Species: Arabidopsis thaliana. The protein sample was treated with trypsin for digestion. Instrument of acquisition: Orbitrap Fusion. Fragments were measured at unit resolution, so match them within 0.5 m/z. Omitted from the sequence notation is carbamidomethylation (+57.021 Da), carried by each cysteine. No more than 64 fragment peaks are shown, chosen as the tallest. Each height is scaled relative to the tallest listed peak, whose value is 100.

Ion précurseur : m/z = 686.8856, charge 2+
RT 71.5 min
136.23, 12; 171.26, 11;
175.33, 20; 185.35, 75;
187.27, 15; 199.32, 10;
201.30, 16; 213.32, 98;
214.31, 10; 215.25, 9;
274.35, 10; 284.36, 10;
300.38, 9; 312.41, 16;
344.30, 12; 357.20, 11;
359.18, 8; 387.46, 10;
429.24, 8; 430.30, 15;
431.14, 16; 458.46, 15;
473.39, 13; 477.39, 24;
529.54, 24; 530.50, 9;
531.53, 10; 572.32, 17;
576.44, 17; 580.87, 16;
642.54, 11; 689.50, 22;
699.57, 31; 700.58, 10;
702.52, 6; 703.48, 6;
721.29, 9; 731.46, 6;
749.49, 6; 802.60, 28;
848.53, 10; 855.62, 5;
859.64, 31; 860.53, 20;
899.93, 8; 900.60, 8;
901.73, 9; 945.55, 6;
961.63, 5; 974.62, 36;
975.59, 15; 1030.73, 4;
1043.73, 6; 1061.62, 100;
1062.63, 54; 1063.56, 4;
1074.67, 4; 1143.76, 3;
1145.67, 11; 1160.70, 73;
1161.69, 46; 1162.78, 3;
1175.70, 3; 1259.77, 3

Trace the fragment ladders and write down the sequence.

Precursor m/z 686.8856 at 2+ works out to 1371.757 Da neutral mass.

Beginning at water plus a proton (19.018), read the y ions from the C-terminus:
y1 175.33: +156.31 = R
y2 274.35: +99.02 = V
y3 387.46: +113.11 = L/I
y4 458.46: +71.00 = A
y5 529.54: +71.08 = A
y6 642.54: +113.00 = L/I
y7 699.57: +57.03 = G
y8 859.64: +160.07 = C(+57.02)
y9 974.62: +114.98 = D
y10 1061.62: +87.00 = S
y11 1160.70: +99.08 = V
y12 1259.77: +99.07 = V
Final y -> MH+: 112.99 = L/I

From a start of one proton (1.007), the b ions read from the N-terminal end:
b2 213.32: +212.31 = possibly D + P, or L/I + V (order not shown)
b3 312.41: +99.09 = V
b ion 731.46: +419.05 = a gap that this step does not resolve

LVVSDCGLAALVR, calculated mass 1371.754 Da, is the peptide that was matched. The ladders do not distinguish L from I.

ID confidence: 99%
Explained peaks: 175.33 (y1), 185.35 (a2), 213.32 (b2), 274.35 (y2), 284.36 (a3), 312.41 (b3), 387.46 (y3), 430.30 (y8²⁺), 458.46 (y4), 529.54 (y5), 530.50 (y5+i), 531.53 (y10²⁺), 580.87 (y11²⁺), 642.54 (y6), 699.57 (y7), 700.58 (y7+i), 703.48 (a7), 731.46 (b7), 859.64 (y8), 860.53 (y8+i), 974.62 (y9), 975.59 (y9+i), 1043.73 (y10-H2O), 1061.62 (y10), 1062.63 (y10+i), 1143.76 (y11-NH3), 1160.70 (y11), 1161.69 (y11+i), 1259.77 (y12)